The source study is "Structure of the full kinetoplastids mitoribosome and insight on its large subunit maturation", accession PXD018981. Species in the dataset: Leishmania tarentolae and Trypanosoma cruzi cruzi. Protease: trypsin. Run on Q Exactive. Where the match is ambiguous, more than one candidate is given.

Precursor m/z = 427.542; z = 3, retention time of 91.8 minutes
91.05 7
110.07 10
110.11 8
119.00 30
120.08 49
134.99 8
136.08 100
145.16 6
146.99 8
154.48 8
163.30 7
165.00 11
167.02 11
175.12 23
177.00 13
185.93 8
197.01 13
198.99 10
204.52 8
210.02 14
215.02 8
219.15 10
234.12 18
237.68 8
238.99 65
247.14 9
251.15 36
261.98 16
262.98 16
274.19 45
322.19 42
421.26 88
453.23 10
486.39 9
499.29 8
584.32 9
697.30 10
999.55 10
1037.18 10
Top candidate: LHAMEDYFVR (confidence 99%)
PTMs: none
Calculated mass: 1279.6019 Da
Backbone bonds with an ion: 7 of 9
Neutral mass: 1279.604 Da
Ions assigned:
91.05 7 unassigned
110.07 10 H immonium
110.11 8 unassigned
119.00 30 unassigned
120.08 49 F immonium
134.99 8 unassigned
136.08 100 Y immonium
145.16 6 unassigned
146.99 8 unassigned
154.48 8 unassigned
163.30 7 unassigned
165.00 11 unassigned
167.02 11 unassigned
175.12 23 y1
177.00 13 unassigned
185.93 8 unassigned
197.01 13 unassigned
198.99 10 unassigned
204.52 8 unassigned
210.02 14 unassigned
215.02 8 unassigned
219.15 10 internal FV-CO
234.12 18 unassigned
237.68 8 unassigned
238.99 65 unassigned
247.14 9 internal FV
251.15 36 b2
261.98 16 unassigned
262.98 16 unassigned
274.19 45 y2
322.19 42 b3
421.26 88 y3
453.23 10 b4
486.39 9 unassigned
499.29 8 unassigned
584.32 9 y4
697.30 10 b6
999.55 10 unassigned
1037.18 10 unassigned